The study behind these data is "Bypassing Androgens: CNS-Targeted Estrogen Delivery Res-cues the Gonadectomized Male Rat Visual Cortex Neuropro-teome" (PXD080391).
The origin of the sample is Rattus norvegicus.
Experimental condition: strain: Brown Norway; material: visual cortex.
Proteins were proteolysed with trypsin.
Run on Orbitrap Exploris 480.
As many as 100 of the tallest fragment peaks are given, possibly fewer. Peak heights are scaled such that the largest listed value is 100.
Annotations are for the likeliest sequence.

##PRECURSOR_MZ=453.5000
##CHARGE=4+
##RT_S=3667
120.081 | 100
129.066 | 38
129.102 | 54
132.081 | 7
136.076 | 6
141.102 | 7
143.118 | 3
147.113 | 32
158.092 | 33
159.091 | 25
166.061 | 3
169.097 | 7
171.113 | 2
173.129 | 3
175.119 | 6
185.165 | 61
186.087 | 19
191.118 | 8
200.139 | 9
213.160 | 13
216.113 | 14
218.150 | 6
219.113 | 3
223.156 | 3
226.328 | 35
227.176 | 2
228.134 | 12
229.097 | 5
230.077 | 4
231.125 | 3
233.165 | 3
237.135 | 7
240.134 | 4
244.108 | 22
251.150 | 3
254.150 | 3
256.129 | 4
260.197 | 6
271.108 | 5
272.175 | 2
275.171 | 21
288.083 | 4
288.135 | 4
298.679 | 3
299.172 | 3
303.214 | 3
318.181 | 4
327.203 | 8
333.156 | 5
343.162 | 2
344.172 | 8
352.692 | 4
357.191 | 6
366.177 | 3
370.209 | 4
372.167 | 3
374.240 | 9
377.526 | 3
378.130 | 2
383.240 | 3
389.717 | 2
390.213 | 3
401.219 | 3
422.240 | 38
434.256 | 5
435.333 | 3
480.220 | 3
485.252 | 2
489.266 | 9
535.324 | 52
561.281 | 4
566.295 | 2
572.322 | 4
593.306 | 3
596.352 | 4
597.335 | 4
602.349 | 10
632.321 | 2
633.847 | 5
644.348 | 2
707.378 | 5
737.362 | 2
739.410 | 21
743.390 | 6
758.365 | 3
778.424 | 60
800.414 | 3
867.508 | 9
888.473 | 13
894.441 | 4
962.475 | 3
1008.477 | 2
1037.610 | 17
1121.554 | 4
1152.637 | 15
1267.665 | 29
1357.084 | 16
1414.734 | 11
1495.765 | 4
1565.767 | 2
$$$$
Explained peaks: y1+ +K (147.113), y2+ +L (260.197), y3+ +N (374.240), y4+ +D (489.266), y5+ +L (602.349), y6+ +H (739.410), y6++ (370.209), y7+ +K (867.508), y7++ (434.256), y9+ +GL (1037.610), y10+ +D (1152.637), y11++ +N (633.847), y12++ +F (707.378), b2+ +VI (213.160), b3+ +N (327.203), y1-H2O+ (129.102), a2+ (185.165), int INA (299.172), int NAF (333.156), int LDN (343.162), int HLD (366.177), int HLDN (480.220), immonium F (120.081)
Sequence: VINAFNDGLKHLDNLK
Estimated probability: 0.99
Modifications: none
Elemental formula: C81H131N23O24
Calculated monoisotopic mass: 1809.9737 Da
Precursor mass error: -1.6 ppm
Order not shown by the fragments: V1-I2, G8-L9